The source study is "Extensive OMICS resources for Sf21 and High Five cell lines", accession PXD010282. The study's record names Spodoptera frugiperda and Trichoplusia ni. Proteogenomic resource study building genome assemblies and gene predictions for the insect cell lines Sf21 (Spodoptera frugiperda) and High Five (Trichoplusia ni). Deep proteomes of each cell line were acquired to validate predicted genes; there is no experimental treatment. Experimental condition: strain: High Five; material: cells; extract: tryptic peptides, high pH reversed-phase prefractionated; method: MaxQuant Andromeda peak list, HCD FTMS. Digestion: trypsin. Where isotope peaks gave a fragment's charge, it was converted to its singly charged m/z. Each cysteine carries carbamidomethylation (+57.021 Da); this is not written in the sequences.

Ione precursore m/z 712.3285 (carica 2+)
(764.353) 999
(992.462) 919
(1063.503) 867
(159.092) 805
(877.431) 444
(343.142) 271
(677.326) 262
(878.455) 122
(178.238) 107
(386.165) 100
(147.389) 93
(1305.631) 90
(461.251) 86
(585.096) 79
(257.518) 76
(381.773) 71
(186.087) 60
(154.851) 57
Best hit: SSWADLSSEAQSR
Reliability: very high, 99%
PTMs: none
Calculated monoisotopic mass: 1422.6375 Da
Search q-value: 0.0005
Fragment ions: 159.09 imm(W), 343.14 b3-H2O+, 461.25 y4+, 677.33 y6+, 764.35 y7+, 877.43 y8+, 992.46 y9+, 1063.50 y10+